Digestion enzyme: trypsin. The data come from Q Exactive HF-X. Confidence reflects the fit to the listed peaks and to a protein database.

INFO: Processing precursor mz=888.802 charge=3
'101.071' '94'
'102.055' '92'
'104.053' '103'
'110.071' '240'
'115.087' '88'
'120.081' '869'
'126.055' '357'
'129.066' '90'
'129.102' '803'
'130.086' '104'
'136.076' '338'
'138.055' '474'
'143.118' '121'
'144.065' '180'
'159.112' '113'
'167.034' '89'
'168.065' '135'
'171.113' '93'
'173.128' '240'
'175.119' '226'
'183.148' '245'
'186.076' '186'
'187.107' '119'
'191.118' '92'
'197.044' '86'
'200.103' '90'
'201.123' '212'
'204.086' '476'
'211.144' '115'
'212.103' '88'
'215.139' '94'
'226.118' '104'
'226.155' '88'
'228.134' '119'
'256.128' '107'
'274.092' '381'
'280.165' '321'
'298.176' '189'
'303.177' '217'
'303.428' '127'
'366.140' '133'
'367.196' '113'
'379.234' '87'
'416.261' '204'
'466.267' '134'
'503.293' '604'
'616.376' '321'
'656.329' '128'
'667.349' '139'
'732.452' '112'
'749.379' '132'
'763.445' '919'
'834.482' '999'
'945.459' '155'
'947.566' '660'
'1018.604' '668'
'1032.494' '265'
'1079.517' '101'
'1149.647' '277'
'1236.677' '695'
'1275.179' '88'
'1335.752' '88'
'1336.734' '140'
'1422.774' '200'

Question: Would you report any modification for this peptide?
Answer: No modification to report.

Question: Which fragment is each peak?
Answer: 101.071 (internal-GA-CO), 104.053 (Imm-M), 120.081 (Imm-F), 129.066 (internal-GA), 143.118 (internal-LG-CO), 159.112 (internal-SV-CO), 171.113 (internal-LG), 173.128 (internal-LS-CO), 175.119 (y1), 183.148 (internal-PL-CO), 187.107 (internal-SV), 201.123 (internal-LS), 211.144 (internal-PL), 212.103 (b2), 280.165 (internal-SPL-H2O), 298.176 (internal-SPL), 303.177 (y3), 416.261 (y4), 503.293 (y5), 616.376 (y6), 656.329 (b12-H2O^2+), 667.349 (b6), 749.379 (b14-H2O^2+), 763.445 (y7), 834.482 (y8), 945.459 (b8), 947.566 (y9), 1018.604 (y10), 1032.494 (b9), 1149.647 (y11), 1236.677 (y12), 1335.752 (y13), 1422.774 (y14)

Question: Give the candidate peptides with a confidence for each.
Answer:
  NPNKNVMFSPLSVSMALAFLSLGAR	99%

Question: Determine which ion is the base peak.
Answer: m/z 834.482 is assigned as y8, that is, the last 8 residues (AFLSLGAR), charge 1+.

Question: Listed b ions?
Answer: b2, b6, b8 and b9.